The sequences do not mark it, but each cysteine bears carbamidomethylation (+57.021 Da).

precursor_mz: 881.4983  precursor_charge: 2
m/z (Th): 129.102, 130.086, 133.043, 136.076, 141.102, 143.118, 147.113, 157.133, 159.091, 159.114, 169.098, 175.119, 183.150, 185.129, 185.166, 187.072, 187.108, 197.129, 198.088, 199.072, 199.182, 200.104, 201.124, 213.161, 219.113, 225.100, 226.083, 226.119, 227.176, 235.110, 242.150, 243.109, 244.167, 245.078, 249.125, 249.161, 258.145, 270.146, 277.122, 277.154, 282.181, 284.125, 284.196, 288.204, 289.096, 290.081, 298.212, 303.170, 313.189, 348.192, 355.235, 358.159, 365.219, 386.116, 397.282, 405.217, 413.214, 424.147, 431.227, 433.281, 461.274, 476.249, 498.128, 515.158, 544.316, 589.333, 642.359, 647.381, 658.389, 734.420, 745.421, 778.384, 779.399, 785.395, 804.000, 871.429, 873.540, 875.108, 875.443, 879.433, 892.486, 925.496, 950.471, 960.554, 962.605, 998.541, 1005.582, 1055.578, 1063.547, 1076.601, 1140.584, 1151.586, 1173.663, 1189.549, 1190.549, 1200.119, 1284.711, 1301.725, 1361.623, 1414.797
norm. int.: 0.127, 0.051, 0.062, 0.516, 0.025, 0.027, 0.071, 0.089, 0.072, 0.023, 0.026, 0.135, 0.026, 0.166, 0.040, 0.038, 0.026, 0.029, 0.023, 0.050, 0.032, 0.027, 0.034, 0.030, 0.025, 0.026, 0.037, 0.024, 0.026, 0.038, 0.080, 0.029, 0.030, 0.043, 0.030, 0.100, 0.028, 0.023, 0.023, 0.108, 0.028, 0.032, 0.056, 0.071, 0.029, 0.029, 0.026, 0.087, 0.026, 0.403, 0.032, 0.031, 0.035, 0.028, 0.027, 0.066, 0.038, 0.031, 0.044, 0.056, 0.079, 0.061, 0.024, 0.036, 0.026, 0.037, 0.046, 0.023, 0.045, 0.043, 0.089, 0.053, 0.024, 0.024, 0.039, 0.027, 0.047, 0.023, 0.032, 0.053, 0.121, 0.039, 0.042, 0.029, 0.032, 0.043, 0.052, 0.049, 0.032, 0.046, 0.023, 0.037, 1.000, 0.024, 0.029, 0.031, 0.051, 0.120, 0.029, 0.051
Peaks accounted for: 175.119 -> y1 +R | 288.204 -> y2 +L | 658.389 -> y6 | 745.421 -> y7 +S | 892.486 -> y8 +F | 1005.582 -> y9 +L | 1076.601 -> y10 +A | 1173.663 -> y11 +P | 1301.725 -> y12 +Q | 1414.797 -> y13 +L | 185.129 -> b2 +LA | 348.192 -> b3 +Y | 461.274 -> b4 +L | 589.333 -> b5 +Q | 1284.711 -> y12-17 | 642.359 -> y12-18^2 | 157.133 -> a2 | 433.281 -> a4 | 141.102 -> internal PA-28 | 169.098 -> internal PA | 226.119 -> internal QP | 235.110 -> internal AY | 242.150 -> internal LQ | 249.161 -> internal YL-28 | 258.145 -> internal SGL | 277.154 -> internal YL | 282.181 -> internal PAL | 476.249 -> internal AYLQ | 136.076 -> Y immonium
Proposed peptide: LAYLQPALFSGLAELR
Conf.: high, 99%
Lower-ranked matches: -
Error: -0.3 ppm
Protein match: Insulin-like growth factor-binding protein complex acid labile subunit (IGFALS, P35858)
Location: 206-221
Precursor neutral mass: 1760.982 Da

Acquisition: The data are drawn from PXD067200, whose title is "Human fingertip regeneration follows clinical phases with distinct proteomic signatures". The sample analysed here came from Homo sapiens. Experimental condition: material: wound fluid; clinical group: fingertip amputation wound; treatment: silicone finger cap. Peptides were generated by digestion with trypsin. Acquisition was done on Q Exactive HF.